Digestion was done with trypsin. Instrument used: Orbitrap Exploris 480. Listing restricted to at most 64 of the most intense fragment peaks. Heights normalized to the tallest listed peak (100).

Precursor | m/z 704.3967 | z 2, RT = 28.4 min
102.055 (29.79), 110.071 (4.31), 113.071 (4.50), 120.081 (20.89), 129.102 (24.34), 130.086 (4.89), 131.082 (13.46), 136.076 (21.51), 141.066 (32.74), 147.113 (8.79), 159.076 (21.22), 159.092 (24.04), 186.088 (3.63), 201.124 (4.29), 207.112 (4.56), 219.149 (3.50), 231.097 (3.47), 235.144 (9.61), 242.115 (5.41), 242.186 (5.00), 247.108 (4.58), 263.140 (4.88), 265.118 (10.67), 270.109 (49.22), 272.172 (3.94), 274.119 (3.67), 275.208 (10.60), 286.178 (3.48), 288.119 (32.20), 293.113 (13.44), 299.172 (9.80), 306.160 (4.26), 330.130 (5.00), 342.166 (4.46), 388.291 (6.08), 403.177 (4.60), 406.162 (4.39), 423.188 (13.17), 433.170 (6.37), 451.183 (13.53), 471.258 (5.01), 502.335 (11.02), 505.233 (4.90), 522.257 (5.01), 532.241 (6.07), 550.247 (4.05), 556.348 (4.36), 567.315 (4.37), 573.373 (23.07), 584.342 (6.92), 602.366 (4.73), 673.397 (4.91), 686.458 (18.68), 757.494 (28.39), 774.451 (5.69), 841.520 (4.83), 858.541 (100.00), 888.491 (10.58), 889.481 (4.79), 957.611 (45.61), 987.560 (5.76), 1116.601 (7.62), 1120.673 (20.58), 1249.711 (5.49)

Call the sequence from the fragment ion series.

From precursor m/z 704.3967 and charge 2+, the neutral mass comes to 1406.779 Da.

y series, C-terminal residue first, counted from water plus a proton (19.018):
y1 147.113: +128.095 = K
y2 275.208: +128.095 = K
y3 388.291: +113.083 = L/I
y4 502.335: +114.044 = N
y5 573.373: +71.038 = A
y6 686.458: +113.085 = L/I
y7 757.494: +71.036 = A
y8 858.541: +101.047 = T
y9 957.611: +99.070 = V
y10 1120.673: +163.062 = Y
y11 1249.711: +129.038 = E
The last y ion falls 158.08 short of MH+, which corresponds to possibly A + S, or G + T (order not shown)

We read the b series from the N-terminus, starting from a proton (1.007):
b2 159.076: +158.069 = possibly A + S, or G + T (order not shown)
b3 288.119: +129.043 = E
b4 451.183: +163.064 = Y
b5 550.247: +99.064 = V

So far the sequence reads [158.069]EYVTALANLKK, with masses in place of the unread parts. Leu and Ile weigh the same, so both are written L.

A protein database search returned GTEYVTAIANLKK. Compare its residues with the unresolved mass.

Gap 158.069 -> GT (158.069)
Total: 1406.777 Da calculated, 1406.779 Da from the precursor.

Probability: 0.99
Fragment ions:
ion	m/z
imm E	102.055
y1-H2O	129.102
y1-NH3	130.086
a2	131.082
imm Y	136.076
b2-H2O	141.066
y1	147.113
b2	159.076
internal AN	186.088
internal VT	201.124
internal TE	231.097
internal YV-CO	235.144
internal LK	242.186
internal YV	263.140
internal EY-CO	265.118
b3-H2O	270.109
y2	275.208
internal TAI	286.178
b3	288.119
internal EY	293.113
internal IAN	299.172
y3	388.291
a4	423.188
b4-H2O	433.170
b4	451.183
y4	502.335
a5	522.257
b5-H2O	532.241
b5	550.247
y5-NH3	556.348
y5	573.373
y6	686.458
y7	757.494
y8-NH3	841.520
y8	858.541
y9	957.611
y10	1120.673
y11	1249.711